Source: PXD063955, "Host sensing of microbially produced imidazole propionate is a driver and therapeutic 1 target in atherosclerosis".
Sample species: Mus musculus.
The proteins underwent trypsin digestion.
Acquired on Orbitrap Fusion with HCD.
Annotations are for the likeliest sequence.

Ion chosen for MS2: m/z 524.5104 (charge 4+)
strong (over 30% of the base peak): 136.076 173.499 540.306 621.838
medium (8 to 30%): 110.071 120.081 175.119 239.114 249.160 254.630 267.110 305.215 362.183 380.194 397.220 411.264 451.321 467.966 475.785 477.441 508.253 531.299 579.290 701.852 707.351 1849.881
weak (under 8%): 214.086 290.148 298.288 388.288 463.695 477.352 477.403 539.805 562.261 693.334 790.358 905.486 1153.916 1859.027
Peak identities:
- 175.119: y1 +R
- 290.148: y2 +D
- 411.264: y4++ +VK[TMTpro]
- 475.785: y5++ +E
- 540.306: y6++ +E
- 621.838: y7++ +Y
- 701.852: y8++ +C[Carbamidomethyl]
- 267.110: b2 +HE
- 380.194: b3 +L
- 508.253: b4 +Q
- 254.630: b4++
- 579.290: b5 +A
- 693.334: b6 +N
- 531.299: y6-H2O++
- 362.183: b3-H2O
- 562.261: b5-NH3
- 239.114: a2
- 110.071: imm. H
- 136.076: imm. Y
- 305.215: cleaved tag
Assignment: HELQANC[Carbamidomethyl]YEEVK[TMTpro]DR
Assignment confidence: 0.99
Chemical formula: C82[13C]7H140N24[15N]2O30S; Calculated mass: 2094.0125 Da; Error: +0.0 ppm; Source protein: Cofilin-1 (Cfl1, P18760); Neutral mass: 2094.012 Da